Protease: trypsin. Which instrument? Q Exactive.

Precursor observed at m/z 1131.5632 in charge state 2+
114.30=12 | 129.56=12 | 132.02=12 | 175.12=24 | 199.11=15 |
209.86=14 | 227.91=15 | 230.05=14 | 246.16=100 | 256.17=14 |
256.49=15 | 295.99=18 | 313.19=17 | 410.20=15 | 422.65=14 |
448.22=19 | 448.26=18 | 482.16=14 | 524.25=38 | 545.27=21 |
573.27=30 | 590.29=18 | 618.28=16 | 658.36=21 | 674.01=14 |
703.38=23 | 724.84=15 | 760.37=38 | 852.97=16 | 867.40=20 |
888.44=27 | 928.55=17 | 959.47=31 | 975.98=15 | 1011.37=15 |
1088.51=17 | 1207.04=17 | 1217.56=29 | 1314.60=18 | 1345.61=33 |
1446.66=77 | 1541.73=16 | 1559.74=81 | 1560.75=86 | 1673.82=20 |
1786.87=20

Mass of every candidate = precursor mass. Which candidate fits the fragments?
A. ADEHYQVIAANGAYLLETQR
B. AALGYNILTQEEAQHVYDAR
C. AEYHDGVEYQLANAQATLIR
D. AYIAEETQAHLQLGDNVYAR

Choice B, AALGYNILTQEEAQHVYDAR.

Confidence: very strong, 99%
Fragment assignments:
175.12 y1
246.16 y2
256.17 b3
313.19 b4
448.22 int. LGYN
524.25 y4
573.27 b6-NH3
590.29 b6
703.38 b7
760.37 y6
888.44 y7
959.47 y8
1088.51 y9
1217.56 y10
1345.61 y11
1446.66 y12
1541.73 y13-H2O
1559.74 y13
1560.75 y13 13C
1786.87 y15